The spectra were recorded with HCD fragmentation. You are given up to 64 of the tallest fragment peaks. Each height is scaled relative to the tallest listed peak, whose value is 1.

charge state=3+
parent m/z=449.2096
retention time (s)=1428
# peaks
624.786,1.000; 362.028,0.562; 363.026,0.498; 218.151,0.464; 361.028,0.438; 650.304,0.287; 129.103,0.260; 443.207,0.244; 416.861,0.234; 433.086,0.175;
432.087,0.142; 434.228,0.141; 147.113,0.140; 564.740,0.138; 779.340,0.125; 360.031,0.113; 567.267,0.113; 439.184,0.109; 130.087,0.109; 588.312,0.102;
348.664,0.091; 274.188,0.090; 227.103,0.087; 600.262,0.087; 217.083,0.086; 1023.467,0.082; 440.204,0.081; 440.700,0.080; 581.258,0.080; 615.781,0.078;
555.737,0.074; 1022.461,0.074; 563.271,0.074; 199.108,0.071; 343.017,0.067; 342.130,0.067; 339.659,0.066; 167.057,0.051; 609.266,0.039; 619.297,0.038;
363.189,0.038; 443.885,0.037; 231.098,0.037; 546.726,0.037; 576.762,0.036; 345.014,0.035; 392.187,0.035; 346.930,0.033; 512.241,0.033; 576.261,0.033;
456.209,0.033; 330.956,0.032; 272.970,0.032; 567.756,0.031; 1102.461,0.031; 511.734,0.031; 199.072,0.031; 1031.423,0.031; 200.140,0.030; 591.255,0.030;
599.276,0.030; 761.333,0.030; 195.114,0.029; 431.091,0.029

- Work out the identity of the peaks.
  147.113 [y1] | 218.151 [y2] | 434.228 [y4] | 563.271 [y5] | 650.304 [y6] | 779.340 [y7] | 1022.461 [y9] | 511.734 [y9^2] | 576.261 [y10^2] | 624.786 [y11^2] | 416.861 [y11^3] | 195.114 [b2] | 439.184 [b4] | 348.664 [b6^2] | 392.187 [b7^2] | 564.740 [b10^2] | 600.262 [b11^2] | 129.103 [y1-H2O] | 130.087 [y1-NH3] | 200.140 [y2-H2O] | 761.333 [y7-H2O] | 615.781 [y11-H2O^2] | 339.659 [b6-H2O^2] | 555.737 [b10-H2O^2] | 591.255 [b11-H2O^2] | 443.207 [precursor-H2O^3] | 199.072 [int(ES-H2O)] | 199.108 [int(PE-CO)] | 217.083 [int(ES)] | 227.103 [int(PE)] | 342.130 [int(PED)] | 576.762 [y10^2 M+1] | 1023.467 [y9 M+1]

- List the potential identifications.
  PPEDKESESEAK, 99%